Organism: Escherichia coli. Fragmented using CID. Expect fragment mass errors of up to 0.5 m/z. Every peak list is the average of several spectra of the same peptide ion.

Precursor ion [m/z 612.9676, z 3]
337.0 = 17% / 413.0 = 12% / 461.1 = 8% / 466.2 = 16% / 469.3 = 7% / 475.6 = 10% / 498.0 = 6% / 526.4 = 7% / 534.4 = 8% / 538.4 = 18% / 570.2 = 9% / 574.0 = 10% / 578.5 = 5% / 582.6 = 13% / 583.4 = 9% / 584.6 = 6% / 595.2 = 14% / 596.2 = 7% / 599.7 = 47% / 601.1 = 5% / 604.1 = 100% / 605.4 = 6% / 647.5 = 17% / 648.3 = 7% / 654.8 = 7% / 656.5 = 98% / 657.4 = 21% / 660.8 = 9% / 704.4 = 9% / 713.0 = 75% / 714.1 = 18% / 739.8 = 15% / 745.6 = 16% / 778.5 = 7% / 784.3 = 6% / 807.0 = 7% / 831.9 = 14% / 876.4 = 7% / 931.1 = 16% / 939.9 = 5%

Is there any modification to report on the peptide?
Yes. Modification list: cyclisation to pyroglutamate on Q1.

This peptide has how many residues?
It contains 15 residues.

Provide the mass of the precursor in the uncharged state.
It comes to 1835.881 Da, via (m/z − 1.00728) × 3.

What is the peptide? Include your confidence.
{"Q(-17.03)IGMIFQDHHLLMDR": "99%"}

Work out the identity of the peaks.
534.4 (y4), 647.5 (y5), 656.5 (y10++), 713.0 (y11++), 778.5 (y12++), 807.0 (y13++), 538.4 (y13+++), 526.4 (b5), 831.9 (b14++), 574.0 (y9-H2O++)

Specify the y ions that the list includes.
y4, y5, y10, y11, y12 and y13.

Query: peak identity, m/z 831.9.
Peak at m/z 831.9, assigned b14++: the first 14 residues (QIGMIFQDHHLLMD), charge 2+.

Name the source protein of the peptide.
Cell division ATP-binding protein FtsE (ftsE, P0A9R7), residues 80 to 94.

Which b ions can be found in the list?
b5 and b14.